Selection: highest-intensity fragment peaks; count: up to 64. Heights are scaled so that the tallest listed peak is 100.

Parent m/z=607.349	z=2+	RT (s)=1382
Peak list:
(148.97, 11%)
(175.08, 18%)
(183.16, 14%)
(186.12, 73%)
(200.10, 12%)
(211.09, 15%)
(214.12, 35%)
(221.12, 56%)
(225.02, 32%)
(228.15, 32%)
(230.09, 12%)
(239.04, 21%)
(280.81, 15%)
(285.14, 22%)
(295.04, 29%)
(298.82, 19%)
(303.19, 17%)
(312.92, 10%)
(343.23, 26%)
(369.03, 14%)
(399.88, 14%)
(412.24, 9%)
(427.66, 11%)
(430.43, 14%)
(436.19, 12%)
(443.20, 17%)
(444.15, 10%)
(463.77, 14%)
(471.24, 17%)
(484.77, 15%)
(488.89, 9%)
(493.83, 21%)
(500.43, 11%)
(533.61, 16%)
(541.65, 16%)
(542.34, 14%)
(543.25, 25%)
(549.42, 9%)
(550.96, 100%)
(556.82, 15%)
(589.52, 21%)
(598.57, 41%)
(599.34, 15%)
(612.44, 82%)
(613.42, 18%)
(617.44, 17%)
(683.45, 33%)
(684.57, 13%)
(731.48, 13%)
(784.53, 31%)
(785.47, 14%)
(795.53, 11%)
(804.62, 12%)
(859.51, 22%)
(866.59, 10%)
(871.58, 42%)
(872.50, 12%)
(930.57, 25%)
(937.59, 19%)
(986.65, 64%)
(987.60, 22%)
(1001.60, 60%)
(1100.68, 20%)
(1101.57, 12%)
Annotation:
y1	175.08
y2	303.19
y5	612.44
y6	683.45
y7	784.53
y8	871.58
y9	986.65
y9^2	493.83
y10	1100.68
y10^2	550.96
b2	228.15
b3	343.23
y2-H2O	285.14
b2-NH3	211.09
b4-H2O	412.24
a2	200.10
precursor-H2O^2	598.57
y5 isotope	613.42
y6 isotope	684.57
y7 isotope	785.47
y8 isotope	872.50
y9 isotope	987.60
y10 isotope	1101.57
Leading candidate: INDSTAPVIKR
Confidence in the match: 99%
Modifications: none
Molecular formula: C52H92N16O17
Calculated monoisotopic mass: 1212.6826 Da
Matched intensity: 46%
Bonds covered: 8 of 10
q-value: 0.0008
Protein match: cellulase (Ccel_0286, B8I593)
Location: 143-153
Stretches of unproven order: P7-I9

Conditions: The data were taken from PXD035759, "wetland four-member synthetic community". enzyme=trypsin. The instrument in this experiment was LTQ Orbitrap Elite; ions were fragmented by HCD. MS2 resolution: low (0.5 m/z tolerance).